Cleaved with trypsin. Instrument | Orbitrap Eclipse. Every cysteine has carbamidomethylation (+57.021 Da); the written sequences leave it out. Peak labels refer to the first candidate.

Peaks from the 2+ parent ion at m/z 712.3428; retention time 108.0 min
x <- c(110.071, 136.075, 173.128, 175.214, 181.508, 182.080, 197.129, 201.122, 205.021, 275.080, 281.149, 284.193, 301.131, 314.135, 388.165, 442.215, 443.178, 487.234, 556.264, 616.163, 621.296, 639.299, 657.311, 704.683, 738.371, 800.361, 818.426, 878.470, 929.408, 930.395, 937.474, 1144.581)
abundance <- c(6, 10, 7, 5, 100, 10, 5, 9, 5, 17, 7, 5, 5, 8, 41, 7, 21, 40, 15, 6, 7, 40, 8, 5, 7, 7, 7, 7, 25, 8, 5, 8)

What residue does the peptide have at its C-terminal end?
Residue: tyrosine (Y).

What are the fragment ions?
[(182.08, "y1 +Y"), (281.15, "y2 +V"), (275.08, "b2 +CN"), (388.17, "b3 +L"), (487.23, "b4 +V"), (800.36, "b7 +PTD"), (929.41, "b8 +E"), (314.14, "int. PTD"), (443.18, "int. PTDE"), (556.26, "int. PTDEI"), (657.31, "int. PTDEIT"), (136.08, "immonium Y")]

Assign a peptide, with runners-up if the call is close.
* CNLVPTDEITVY (prob. 99%)

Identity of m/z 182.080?
That peak, m/z 182.080, is y1: the last residue (Y), charge 1+.

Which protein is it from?
Isoleucine--tRNA ligase, cytoplasmic (IARS1, P41252), residues 1001 to 1012.

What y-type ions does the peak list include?
y1 and y2.

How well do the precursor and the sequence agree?
Theoretical m/z 712.3423; mass error +0.7 ppm.